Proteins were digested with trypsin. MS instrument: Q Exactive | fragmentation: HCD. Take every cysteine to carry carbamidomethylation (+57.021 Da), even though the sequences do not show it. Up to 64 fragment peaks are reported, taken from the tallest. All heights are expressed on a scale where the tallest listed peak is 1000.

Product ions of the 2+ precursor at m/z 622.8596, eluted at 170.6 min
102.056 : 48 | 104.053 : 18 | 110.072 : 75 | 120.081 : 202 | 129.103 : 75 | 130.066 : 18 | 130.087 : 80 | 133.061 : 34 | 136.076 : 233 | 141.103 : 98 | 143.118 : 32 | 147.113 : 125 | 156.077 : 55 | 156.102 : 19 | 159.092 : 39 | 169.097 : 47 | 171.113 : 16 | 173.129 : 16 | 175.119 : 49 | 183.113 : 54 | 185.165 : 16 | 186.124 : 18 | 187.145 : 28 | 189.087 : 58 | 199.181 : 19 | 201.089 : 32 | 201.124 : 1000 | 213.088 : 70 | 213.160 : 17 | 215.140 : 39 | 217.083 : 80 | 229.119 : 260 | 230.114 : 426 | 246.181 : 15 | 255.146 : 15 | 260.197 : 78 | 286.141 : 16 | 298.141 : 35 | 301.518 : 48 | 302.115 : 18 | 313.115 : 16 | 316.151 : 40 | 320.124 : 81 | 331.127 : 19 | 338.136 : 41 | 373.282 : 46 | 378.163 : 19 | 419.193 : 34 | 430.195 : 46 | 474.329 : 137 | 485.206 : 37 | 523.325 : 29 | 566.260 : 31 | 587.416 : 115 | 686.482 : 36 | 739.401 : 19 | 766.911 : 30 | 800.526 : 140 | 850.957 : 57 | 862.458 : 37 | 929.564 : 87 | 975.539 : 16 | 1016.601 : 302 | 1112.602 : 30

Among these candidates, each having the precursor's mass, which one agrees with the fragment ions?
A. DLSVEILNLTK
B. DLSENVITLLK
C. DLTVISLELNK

B fits best.

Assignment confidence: high
Fragment matches: 147.113 y1 | 260.197 y2 | 373.282 y3 | 474.329 y4 | 587.416 y5 | 686.482 y6 | 800.526 y7 | 929.564 y8 | 1016.601 y9 | 229.119 b2 | 316.151 b3 | 129.103 y1-18 | 130.087 y1-17 | 298.141 b3-18 | 201.124 a2 | 185.165 VI-28 internal | 187.145 IT-28 internal | 189.087 SE-28 internal | 213.160 VI internal | 215.140 IT internal | 217.083 SE internal | 313.115 SEN-18 internal | 331.127 SEN internal | 430.195 SENV internal | 102.056 immonium E